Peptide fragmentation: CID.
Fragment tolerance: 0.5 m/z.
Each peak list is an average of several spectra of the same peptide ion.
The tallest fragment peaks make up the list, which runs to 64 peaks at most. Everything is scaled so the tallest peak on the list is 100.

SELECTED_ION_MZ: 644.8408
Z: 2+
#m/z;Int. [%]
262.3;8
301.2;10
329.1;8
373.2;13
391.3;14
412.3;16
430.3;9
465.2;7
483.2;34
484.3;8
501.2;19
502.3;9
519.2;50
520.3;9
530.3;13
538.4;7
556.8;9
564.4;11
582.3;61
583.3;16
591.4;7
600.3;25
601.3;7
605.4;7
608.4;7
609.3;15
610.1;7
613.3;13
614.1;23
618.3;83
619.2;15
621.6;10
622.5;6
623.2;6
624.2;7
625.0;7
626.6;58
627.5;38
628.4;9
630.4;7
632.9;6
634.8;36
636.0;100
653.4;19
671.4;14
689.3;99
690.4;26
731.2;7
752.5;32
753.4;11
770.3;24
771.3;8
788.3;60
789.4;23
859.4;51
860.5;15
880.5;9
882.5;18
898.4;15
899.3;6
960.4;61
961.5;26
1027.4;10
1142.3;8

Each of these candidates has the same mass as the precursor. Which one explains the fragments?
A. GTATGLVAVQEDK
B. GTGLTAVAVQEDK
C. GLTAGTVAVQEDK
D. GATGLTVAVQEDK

B. Matched ions (b and y): 14 for A, 17 for B, 13 for C and 14 for D.

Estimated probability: 0.99
Matched peaks: 519.2: y4, 618.3: y5, 689.3: y6, 788.3: y7, 859.4: y8, 960.4: y9, 329.1: b4, 501.2: b6, 600.3: b7, 671.4: b8, 770.3: b9, 898.4: b10, 1027.4: b11, 373.2: y3-H2O, 483.2: b6-H2O, 582.3: b7-H2O, 653.4: b8-H2O, 880.5: b10-H2O, 301.2: a4, 430.3: b5 or y8(2+), 636.0: parent-H2O(2+), 484.3: b6-H2O+i, 520.3: y4+i, 583.3: b7-H2O+i, 619.2: y5+i, 690.4: y6+i, 789.4: y7+i, 860.5: y8+i, 899.3: b10+i, 961.5: y9+i